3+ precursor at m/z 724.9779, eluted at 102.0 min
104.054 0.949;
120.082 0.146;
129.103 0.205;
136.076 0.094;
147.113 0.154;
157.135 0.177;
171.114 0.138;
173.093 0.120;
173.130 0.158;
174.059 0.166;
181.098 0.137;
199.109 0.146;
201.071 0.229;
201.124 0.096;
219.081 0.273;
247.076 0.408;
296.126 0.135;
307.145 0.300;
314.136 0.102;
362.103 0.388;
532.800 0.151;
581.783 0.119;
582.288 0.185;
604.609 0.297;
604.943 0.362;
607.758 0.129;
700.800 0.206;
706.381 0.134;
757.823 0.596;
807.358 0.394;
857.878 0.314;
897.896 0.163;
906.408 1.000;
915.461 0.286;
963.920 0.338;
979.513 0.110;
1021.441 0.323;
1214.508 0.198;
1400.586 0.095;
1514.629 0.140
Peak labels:
147.113: y1 +K
307.145: y2 +C(cam)
1214.508: y9
607.758: y9(2+)
1400.586: y10 +W
700.800: y10(2+)
1514.629: y11 +N
757.823: y11(2+)
807.358: y12(2+) +V
857.878: y13(2+) +T
906.408: y14(2+) +P
604.609: y14(3+)
963.920: y15(2+) +D
1021.441: y16(2+) +D
247.076: b2 +MD
362.103: b3 +D
129.103: y1-18
897.896: y14-17(2+)
219.081: a2
171.114: internal PT-28
173.130: internal TV-28
181.098: internal PT-18
199.109: internal PT
201.124: internal TV
296.126: internal DPT-18
314.136: internal DPT
104.054: M immonium
136.076: Y immonium
604.943: y14(3+)+i
Putative peptide: MDDPTVNWSNERYEEC(cam)K (probable)
Chemical formula: C90H133N25O34S2 | Theoretical neutral mass: 2171.8888 Da | Precursor mass error: +10.6 ppm | Intensity explained: 82% | Bond coverage: 10 of 16 | Stretches of unproven order: S9-E15

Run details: Sample source (organism): Homo sapiens. Proteolysis was carried out with trypsin. Peptide fragmentation: HCD.